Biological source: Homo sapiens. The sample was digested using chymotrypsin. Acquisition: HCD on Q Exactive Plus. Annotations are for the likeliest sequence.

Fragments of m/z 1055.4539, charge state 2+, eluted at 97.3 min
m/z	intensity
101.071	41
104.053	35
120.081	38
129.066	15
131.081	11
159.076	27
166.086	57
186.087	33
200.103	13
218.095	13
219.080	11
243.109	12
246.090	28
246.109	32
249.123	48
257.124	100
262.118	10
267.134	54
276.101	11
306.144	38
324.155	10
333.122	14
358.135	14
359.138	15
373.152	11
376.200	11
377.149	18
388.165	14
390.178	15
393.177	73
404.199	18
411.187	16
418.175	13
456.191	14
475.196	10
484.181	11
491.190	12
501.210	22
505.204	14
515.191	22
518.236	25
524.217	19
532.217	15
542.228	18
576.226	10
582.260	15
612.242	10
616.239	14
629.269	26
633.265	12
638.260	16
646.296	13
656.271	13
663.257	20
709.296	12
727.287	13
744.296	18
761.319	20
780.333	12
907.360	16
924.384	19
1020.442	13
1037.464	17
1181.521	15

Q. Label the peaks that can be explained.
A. 166.086 [y1] | 267.134 [y2] | 324.155 [y3] | 411.187 [y4] | 542.228 [y5] | 656.271 [y6] | 129.066 [b2] | 257.124 [b3] | 518.236 [b5] | 646.296 [b6] | 761.319 [b7] | 924.384 [b8] | 1037.464 [b9] | 1181.521 [b11] | 249.123 [y2-H2O] | 306.144 [y3-H2O] | 393.177 [y4-H2O] | 524.217 [y5-H2O] | 638.260 [y6-H2O] | 709.296 [y7-H2O] | 780.333 [y8-H2O] | 501.210 [b5-NH3] | 629.269 [b6-NH3] | 744.296 [b7-NH3] | 907.360 [b8-NH3] | 1020.442 [b9-NH3] | 101.071 [a2] | 131.081 [internal GT-CO] | 159.076 [internal GT] | 186.087 [internal GQ] | 218.095 [internal NM-CO] | 219.080 [internal MS] | 243.109 [internal NQ] | 246.090 [internal NM] | 246.109 [internal SGT] | 262.118 [internal FN] | 276.101 [internal SGM] | 333.122 [internal NMS] | 358.135 [internal NQD] | 377.149 [internal MSGT] | 388.165 [internal MAAN] | 390.178 [internal QFN] | 505.204 [internal FNQD] | 104.053 [imm(M)] | 120.081 [imm(F)]

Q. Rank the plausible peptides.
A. AGQFNQDYLSGMAANMSGTF, almost certain, 99%

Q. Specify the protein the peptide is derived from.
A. Annexin A11 (ANXA11, P50995), residues 46 to 65.

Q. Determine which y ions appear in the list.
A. y1, y2, y3, y4, y5 and y6.

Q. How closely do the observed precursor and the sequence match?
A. Theoretical m/z = 1055.4539, thus error = 0.0 ppm.

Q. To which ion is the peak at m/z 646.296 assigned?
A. m/z 646.296 corresponds to b6, i.e. the first 6 residues (AGQFNQ), charge 1+.